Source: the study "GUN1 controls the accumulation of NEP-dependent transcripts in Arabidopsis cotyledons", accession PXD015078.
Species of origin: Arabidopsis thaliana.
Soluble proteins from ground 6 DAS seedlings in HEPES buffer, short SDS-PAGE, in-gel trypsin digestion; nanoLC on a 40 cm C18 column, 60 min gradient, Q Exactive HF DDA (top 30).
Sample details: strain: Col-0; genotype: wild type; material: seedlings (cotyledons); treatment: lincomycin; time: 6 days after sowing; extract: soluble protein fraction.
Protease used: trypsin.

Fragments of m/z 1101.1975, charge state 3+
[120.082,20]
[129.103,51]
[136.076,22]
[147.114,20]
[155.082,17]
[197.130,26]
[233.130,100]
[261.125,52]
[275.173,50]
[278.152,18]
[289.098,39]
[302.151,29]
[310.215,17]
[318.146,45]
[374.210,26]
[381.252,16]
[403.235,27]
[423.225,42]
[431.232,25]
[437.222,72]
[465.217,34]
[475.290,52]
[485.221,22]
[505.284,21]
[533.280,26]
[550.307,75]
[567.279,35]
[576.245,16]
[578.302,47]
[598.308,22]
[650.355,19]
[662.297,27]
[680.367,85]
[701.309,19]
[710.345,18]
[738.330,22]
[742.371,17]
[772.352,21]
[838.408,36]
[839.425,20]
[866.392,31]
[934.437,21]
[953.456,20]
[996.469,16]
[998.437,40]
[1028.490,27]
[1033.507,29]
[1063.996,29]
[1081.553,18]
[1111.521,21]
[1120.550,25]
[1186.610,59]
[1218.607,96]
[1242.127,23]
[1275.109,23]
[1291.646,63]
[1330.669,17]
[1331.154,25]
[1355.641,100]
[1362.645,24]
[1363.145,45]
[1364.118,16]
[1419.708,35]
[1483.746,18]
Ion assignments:
mz,ion
1355.641,y12
1218.607,y23^2
550.307,a5
437.222,a4
1291.646,y12-CH4SO
1186.610,y23-CH4SO^2
475.290,y5
129.103,y1-H2O
275.173,y3
578.302,b5
318.146,internal-GPY
1363.145,y25^2 iso1
998.437,y9
838.408,y8
465.217,b4
866.392,b7
302.151,b3
1063.996,y20^2
1028.490,y19^2
662.297,internal-PYLC[Carbamidomethyl]Q
374.210,internal-PYL
1120.550,y21^2
431.232,internal-GPYL
1362.645,y25^2
485.221,internal-C[Carbamidomethyl]QPV
136.076,immonium Y
738.330,b6
1111.521,y10
934.437,y9-CH4SO
120.082,immonium F
147.114,y1
1483.746,y13
310.215,internal-PVI
742.371,y13^2
381.252,internal-PVIA
Best candidate: FGPYLC[Carbamidomethyl]QPVIAGLGDDDKPFIC[Carbamidomethyl]TM[Oxidation]DSIGAK - 99%
Modified residues: carbamidomethylation on C6, carbamidomethylation on C22 and oxidation on M24; Calculated monoisotopic mass: 3300.5505 Da; Precursor mass error: +6.1 ppm; Matched intensity: 61%; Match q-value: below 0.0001; Observed mass: 3300.571 Da; Stretches of unproven order: F1-P3, P8-V9, G12-D17, P19-F20, T23-D25, S26-I27, G28-A29